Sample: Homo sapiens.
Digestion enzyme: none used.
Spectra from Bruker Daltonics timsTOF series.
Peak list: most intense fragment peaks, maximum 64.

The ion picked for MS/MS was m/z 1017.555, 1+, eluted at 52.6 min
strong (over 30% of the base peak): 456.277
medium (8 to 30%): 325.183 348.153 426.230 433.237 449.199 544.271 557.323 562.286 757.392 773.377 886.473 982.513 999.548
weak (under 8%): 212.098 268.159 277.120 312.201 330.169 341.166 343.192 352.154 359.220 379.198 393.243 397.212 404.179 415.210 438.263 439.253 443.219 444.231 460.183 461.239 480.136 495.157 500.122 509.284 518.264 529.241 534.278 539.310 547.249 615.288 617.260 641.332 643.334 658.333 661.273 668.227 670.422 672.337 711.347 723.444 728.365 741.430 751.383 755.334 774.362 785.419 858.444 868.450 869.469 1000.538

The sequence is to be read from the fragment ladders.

The precursor, m/z 1017.555 with charge state 1+, has neutral mass 1016.548 Da.

y series, reading in from the C-terminus, initial value water plus a proton (19.018):
y(n) 359.220: +340.202 = a stretch that the mass alone does not identify
y(n) 456.277: +97.057 = P
y(n) 557.323: +101.046 = T
y(n) 670.422: +113.099 = L/I
How far from the last y ion to MH+? 347.13 = a stretch that the mass alone does not identify

b ladder, starting at 1.007 for a proton, read from the N-terminus:
b2 277.120: +276.113 = possibly E + F (order not shown)
b3 348.153: +71.033 = A
b4 461.239: +113.086 = L/I
b5 562.286: +101.047 = T
b7 773.377: +211.091 = possibly N + P (order not shown)
b8 886.473: +113.096 = L/I
Subtract the last b ion from the whole peptide (MH+, less water): 113.07 = L/I

The complement of y 359.220 lies 114.03 from b 773.377: N

Result: {276.113}ALTPNLL, incomplete where a mass is shown. Leu and Ile weigh the same, so both are written L.

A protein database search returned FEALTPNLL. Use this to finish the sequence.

276.113: FE, 276.111 by calculation
Whole peptide: calculated 1016.554 Da, measured 1016.548.

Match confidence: confident, 99%
Labelled peaks:
212.10  int(PN)
277.12  b2
325.18  int(PNL)
348.15  b3
359.22  y3
415.21  int(EALT)
426.23  int(LTPN)
433.24  a4
438.26  y4-H2O
439.25  y4-NH3
443.22  b4-H2O
456.28  y4
461.24  b4
539.31  y5-H2O
544.27  b5-H2O
557.32  y5
562.29  b5
641.33  b6-H2O
670.42  y6
723.44  y7-H2O
741.43  y7
773.38  b7
868.45  b8-H2O
886.47  b8
999.55  precursor-H2O
1000.54  precursor-NH3